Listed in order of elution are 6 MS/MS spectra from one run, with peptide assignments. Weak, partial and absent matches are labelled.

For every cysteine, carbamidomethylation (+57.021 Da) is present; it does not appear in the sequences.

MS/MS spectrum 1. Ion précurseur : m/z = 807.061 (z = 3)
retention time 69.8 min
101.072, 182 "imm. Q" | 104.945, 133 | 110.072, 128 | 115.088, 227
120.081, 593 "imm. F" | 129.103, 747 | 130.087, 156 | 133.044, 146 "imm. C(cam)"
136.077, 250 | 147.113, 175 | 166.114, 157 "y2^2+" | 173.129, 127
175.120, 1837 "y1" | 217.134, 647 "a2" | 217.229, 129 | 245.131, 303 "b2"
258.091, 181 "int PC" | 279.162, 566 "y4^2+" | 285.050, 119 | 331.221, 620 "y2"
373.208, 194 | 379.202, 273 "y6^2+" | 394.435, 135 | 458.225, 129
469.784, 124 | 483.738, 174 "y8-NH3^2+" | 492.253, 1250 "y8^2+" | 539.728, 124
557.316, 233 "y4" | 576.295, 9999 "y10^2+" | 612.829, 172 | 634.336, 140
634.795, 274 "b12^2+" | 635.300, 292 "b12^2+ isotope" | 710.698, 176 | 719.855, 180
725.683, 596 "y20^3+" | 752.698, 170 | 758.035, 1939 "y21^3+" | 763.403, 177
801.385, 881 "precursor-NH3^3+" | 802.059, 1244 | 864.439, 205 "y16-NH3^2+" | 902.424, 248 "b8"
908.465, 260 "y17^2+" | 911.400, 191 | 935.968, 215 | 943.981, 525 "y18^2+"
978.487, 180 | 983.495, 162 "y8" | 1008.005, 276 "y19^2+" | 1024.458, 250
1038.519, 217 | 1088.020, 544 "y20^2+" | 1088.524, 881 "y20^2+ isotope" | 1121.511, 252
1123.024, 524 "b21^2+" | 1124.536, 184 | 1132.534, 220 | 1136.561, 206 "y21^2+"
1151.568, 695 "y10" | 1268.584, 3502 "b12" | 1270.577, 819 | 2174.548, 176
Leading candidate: FPCQAAARPGPDPAPEAEPERR (secure)
Modified residues: only the fixed ones

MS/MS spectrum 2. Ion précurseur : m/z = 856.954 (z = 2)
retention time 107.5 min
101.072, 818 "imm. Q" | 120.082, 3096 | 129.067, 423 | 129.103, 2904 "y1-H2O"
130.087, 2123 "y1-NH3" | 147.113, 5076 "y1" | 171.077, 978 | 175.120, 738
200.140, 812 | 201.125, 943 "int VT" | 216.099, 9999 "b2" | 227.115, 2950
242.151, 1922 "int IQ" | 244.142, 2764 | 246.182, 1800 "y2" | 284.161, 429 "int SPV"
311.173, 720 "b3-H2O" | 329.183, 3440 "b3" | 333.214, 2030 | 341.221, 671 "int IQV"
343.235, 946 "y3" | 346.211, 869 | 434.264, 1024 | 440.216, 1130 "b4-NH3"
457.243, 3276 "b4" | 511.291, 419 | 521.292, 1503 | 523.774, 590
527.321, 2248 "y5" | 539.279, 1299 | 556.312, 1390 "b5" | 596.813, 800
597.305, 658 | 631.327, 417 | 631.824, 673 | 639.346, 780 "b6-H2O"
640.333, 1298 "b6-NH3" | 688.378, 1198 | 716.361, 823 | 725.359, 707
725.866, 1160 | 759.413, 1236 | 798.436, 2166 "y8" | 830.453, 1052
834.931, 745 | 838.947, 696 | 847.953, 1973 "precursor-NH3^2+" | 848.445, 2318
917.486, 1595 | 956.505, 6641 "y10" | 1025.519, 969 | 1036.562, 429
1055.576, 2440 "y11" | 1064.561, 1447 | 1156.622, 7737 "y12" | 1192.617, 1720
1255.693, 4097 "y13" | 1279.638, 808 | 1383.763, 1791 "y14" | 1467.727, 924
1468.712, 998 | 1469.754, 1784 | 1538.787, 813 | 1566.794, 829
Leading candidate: TNIQVTVTGPSSPSPVK selected as M+1 (probable)
Modified residues: none
Probably mixed in: SRPFTVAASFQSTSVK, 2+, precursor 856.95. Ions: 244.14 -> b2, 333.21 -> y3, 434.26 -> y4, 521.29 -> y5, 688.38 -> b6, 759.41 -> b7, 830.45 -> b8, 917.49 -> b9, 1064.56 -> b10, 1192.62 -> b11, 1467.73 -> b14, 1566.79 -> b15

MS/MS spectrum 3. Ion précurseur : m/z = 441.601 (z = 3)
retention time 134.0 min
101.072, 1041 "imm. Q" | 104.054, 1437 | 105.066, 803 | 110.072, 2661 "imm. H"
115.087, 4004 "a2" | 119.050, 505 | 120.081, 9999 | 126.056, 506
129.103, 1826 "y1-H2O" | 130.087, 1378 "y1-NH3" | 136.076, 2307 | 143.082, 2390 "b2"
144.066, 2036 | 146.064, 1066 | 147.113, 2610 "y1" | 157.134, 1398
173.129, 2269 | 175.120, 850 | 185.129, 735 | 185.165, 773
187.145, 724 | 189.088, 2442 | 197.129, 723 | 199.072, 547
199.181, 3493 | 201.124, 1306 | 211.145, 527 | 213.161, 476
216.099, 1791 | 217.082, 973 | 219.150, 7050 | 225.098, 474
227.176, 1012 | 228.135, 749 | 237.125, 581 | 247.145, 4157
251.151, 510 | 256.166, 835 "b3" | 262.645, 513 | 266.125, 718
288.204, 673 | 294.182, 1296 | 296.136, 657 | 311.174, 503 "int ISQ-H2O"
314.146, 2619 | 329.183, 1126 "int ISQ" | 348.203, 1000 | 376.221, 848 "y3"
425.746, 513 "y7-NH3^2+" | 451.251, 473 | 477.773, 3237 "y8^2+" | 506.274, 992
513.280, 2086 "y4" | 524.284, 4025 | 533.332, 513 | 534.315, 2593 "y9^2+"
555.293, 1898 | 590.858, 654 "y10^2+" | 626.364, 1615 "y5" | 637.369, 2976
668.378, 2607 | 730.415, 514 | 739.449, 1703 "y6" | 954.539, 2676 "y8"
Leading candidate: AAIISQLLHQTK (secure)
Modified residues: none

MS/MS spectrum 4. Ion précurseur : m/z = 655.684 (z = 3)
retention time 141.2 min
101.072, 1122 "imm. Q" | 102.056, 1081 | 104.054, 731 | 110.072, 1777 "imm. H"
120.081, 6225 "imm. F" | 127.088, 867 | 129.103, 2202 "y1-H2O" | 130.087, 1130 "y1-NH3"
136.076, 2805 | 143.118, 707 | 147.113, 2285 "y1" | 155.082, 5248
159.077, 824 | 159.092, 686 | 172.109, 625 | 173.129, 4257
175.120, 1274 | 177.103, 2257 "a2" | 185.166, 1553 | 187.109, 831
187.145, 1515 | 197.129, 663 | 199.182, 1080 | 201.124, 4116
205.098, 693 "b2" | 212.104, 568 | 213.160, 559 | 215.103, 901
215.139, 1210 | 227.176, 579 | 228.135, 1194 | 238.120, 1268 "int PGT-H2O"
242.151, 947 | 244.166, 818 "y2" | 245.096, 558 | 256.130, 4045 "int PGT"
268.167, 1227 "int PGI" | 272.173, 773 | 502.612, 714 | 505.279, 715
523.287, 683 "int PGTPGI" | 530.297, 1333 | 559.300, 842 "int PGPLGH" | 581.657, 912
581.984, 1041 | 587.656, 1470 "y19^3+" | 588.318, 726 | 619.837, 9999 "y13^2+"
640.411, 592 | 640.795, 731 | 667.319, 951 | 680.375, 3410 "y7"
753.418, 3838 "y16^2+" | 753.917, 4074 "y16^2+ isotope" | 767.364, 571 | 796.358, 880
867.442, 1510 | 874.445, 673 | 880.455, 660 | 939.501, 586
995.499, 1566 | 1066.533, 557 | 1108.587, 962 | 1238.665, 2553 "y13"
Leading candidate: GFPGTPGIPGPLGHPGPQGPK (probable)
Modified residues: none

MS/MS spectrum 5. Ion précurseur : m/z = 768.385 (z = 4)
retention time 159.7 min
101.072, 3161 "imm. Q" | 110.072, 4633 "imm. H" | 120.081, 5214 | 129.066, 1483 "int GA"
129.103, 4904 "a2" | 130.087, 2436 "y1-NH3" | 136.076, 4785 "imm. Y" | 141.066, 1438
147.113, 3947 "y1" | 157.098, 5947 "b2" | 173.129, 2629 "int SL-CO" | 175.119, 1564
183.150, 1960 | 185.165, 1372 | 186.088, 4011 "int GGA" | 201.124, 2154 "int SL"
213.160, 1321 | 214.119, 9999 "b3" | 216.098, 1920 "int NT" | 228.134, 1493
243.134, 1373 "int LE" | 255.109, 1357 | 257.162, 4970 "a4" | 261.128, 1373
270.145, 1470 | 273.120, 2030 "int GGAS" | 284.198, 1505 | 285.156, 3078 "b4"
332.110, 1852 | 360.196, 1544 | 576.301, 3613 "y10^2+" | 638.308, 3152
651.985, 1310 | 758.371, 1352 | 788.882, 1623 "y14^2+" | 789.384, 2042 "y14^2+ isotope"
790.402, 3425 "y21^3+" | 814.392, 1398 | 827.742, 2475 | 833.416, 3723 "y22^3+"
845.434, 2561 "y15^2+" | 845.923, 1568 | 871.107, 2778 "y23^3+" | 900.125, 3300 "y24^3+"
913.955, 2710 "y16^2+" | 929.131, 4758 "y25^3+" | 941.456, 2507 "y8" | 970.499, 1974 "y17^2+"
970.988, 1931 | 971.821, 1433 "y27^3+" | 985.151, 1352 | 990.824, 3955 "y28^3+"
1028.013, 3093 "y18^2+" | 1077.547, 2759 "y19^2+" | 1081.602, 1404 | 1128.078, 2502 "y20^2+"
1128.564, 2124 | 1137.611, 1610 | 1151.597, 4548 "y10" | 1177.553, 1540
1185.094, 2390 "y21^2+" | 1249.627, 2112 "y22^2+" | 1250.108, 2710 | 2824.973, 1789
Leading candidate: VGGASSLENTVDLHISNSHPLSLTSDQYK selected as M+1 (uncertain); else VGGASSLEN[+0.9840]TVDLHISNSHPLSLTSDQYK (outside chance)
A deamidated peptide is hard to tell from a heavier isotope of the unmodified one.

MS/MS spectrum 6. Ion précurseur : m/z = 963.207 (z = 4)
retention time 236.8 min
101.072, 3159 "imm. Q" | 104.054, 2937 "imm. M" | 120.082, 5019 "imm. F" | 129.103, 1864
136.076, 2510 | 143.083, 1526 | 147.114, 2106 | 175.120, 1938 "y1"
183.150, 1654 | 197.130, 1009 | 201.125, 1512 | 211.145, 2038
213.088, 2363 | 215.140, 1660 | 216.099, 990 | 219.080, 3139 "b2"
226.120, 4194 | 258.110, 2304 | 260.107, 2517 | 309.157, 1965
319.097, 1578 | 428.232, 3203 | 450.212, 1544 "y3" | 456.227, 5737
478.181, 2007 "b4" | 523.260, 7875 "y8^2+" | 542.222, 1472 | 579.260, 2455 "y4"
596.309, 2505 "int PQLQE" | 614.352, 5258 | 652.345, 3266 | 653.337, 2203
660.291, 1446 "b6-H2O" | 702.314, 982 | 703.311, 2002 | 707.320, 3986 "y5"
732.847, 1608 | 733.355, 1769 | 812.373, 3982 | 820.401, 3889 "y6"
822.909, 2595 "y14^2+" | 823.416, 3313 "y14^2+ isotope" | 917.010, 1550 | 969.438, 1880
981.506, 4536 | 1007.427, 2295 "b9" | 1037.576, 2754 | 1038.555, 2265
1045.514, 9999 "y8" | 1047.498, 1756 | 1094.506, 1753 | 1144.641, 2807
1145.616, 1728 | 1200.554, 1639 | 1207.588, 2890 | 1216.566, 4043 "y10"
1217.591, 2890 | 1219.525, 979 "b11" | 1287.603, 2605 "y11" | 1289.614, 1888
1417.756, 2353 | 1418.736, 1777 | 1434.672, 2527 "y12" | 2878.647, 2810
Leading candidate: SMMQSLSQNPDLAAQMMLNNPLFAGNPQLQEQM[+15.9949]R (probable)
Modified residues: oxidation on M33

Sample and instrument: The biological source of the sample is Homo sapiens. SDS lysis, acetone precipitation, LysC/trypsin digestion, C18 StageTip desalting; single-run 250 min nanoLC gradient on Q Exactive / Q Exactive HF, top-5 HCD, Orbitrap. Sample details: material: cell line; clinical group: cervical cancer; strain: ME180C13. The sample was digested using trypsin. Fragmented by HCD.